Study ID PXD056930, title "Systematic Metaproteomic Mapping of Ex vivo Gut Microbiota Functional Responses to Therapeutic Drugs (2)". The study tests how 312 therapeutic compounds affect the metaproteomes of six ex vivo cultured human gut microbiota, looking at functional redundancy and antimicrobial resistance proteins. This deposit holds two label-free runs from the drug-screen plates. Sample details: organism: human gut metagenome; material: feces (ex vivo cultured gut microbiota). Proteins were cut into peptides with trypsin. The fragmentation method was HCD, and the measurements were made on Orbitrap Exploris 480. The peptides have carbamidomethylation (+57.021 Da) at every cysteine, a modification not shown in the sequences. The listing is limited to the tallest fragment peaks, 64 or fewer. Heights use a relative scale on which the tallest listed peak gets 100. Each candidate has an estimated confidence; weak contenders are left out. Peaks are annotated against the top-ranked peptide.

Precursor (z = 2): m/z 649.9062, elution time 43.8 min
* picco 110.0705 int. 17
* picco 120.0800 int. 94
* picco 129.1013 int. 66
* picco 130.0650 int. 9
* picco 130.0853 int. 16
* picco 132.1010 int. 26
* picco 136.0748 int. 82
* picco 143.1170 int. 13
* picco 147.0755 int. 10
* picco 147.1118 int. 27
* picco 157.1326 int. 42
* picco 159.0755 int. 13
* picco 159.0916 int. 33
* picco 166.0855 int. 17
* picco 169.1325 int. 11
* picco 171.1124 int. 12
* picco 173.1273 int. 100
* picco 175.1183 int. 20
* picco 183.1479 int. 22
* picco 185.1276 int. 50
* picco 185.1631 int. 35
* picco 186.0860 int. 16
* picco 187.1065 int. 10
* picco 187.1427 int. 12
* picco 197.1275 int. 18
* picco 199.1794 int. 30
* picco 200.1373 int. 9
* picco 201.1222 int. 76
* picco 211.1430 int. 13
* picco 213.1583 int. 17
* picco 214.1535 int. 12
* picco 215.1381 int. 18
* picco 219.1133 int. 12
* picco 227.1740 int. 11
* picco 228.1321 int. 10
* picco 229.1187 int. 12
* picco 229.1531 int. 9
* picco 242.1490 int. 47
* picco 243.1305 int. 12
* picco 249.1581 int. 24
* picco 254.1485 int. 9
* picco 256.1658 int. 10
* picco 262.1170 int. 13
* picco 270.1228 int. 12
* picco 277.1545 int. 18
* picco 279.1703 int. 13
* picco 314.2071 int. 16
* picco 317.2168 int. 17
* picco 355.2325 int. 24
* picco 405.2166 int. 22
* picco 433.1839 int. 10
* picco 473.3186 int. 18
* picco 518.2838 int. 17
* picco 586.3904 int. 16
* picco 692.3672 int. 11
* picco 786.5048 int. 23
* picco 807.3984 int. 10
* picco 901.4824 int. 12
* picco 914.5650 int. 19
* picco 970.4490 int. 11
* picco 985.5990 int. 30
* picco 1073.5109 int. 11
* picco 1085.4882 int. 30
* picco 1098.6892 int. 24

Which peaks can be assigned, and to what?
147.1118	y1 +K
317.2168	y3 +GL
586.3904	y6 +IGV
786.5048	y8 +SI
914.5650	y9 +Q
985.5990	y10 +A
1098.6892	y11 +L
201.1222	b2 +TV
314.2071	b3 +L
129.1013	y1-H2O
130.0853	y1-NH3
173.1273	a2

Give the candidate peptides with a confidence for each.
TVLAQSIIGVGLK
How sure: 0.99

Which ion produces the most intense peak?
The signal at m/z 173.1273 corresponds to a2, namely the first 2 residues (TV), charge 1+, minus CO.

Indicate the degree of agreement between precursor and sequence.
Theoretical m/z 649.9057; mass error +0.7 ppm.

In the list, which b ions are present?
b2 and b3.

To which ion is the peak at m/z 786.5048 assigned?
What appears at m/z 786.5048 is y8, namely the last 8 residues (SIIGVGLK), charge 1+.